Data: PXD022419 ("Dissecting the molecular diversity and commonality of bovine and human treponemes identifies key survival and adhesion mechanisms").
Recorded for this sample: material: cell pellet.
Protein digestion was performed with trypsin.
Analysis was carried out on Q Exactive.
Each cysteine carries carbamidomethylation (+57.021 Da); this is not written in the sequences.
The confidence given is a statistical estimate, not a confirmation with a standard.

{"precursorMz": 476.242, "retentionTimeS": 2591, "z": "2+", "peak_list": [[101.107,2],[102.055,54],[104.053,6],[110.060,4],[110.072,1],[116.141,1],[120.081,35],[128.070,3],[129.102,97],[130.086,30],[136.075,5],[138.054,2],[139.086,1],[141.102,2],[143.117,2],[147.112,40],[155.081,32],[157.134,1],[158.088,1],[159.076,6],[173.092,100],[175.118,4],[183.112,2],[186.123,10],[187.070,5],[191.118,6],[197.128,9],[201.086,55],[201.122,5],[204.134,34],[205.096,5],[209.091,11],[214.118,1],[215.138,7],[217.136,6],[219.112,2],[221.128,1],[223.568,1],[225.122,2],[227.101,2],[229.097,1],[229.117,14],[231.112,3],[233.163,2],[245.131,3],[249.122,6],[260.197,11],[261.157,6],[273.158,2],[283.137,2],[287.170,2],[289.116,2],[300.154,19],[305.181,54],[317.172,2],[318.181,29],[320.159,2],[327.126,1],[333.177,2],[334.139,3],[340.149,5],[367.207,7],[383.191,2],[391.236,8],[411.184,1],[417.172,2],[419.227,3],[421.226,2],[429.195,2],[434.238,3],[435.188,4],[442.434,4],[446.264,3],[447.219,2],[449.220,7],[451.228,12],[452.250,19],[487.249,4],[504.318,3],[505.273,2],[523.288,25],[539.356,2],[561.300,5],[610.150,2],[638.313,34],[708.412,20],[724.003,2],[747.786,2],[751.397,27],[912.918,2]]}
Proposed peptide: AELDAFTGK
Match confidence: firm
Competing matches: none found
PTMs: none
Formula: C42H66N10O15
Share of listed intensity explained: 72%
Bond coverage: 7 of 8
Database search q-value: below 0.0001
Protein match: GumN family protein (HMPREF9195_02336, A0AA87TDW6)
Residues: 96-104
Observed mass: 950.469 Da
Order not fixed by the main ion series: A1-E2
Identified fragments:
a2	173.092
y1-H2O	129.102
b2	201.086
y3	305.181
Imm-E	102.055
y1	147.112
Imm-F	120.081
y6	638.313
y2	204.134
y1-NH3	130.086
y7	751.397
y5	523.288
y4	452.250
int. LDA	300.154
int. LD	229.117
y2-H2O	186.123
int. FT	249.122
int. TG	159.076
int. AF-CO	191.118
int. LD-CO	201.122
int. DA	187.070
int. DAFT	435.188
int. DAF	334.139
y4-H2O	434.238
int. FT-H2O	231.112
y3-H2O	287.170
int. AF	219.112
Imm-K	101.107
b4	429.195
y5-H2O	505.273
int. AFT	320.159
int. FT-CO	221.128
b4-H2O	411.184
Apparently also in the isolation window: DKGFIMIK/2 at m/z 476.27, with y2 260.197, y3 391.236, y4 504.318, b5 561.300, y6 708.412